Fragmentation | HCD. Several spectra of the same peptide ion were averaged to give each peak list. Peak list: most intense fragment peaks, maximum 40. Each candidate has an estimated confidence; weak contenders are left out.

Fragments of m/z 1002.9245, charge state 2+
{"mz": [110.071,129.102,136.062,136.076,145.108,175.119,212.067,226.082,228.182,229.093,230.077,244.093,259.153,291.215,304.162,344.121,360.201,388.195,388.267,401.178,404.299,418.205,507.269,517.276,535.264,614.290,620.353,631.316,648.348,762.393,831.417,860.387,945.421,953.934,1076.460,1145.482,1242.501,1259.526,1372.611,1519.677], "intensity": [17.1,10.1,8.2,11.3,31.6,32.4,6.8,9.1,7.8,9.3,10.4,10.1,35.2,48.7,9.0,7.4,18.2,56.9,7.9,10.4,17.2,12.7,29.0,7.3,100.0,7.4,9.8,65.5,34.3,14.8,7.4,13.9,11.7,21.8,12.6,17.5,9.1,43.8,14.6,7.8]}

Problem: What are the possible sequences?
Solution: [+144.1021]-NEFINS[+79.9663]SENDNVNER
Chance of being right: 95%

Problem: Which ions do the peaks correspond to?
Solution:
| m/z | ion |
|---|---|
| 145.108 | intact tag |
| 175.119 | y1 |
| 226.082 | int. EN-H2O |
| 230.077 | int. ND |
| 244.093 | int. EN |
| 259.153 | b1 |
| 304.162 | y2 |
| 344.121 | int. NDN |
| 360.201 | a2 |
| 388.195 | b2 |
| 401.178 | y3-NH3 |
| 418.205 | y3 |
| 507.269 | a3 |
| 517.276 | y4 |
| 535.264 | b3 |
| 614.290 | y5-NH3 |
| 620.353 | a4 |
| 631.316 | y5 |
| 648.348 | b4 |
| 762.393 | b5 |
| 831.417 | b6-H3PO4 |
| 860.387 | y7 |
| 953.934 | prec-H3PO4 2+ |
| 1076.460 | y9 |
| 1372.611 | y12-H3PO4 |
| 1519.677 | y13-H3PO4 |

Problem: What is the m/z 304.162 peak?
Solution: That peak, m/z 304.162, is y2: the last 2 residues (ER), charge 1+.

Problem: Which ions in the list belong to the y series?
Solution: y1, y2, y3, y4, y5, y7 and y9.

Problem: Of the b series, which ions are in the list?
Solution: b1, b2, b3, b4 and b5.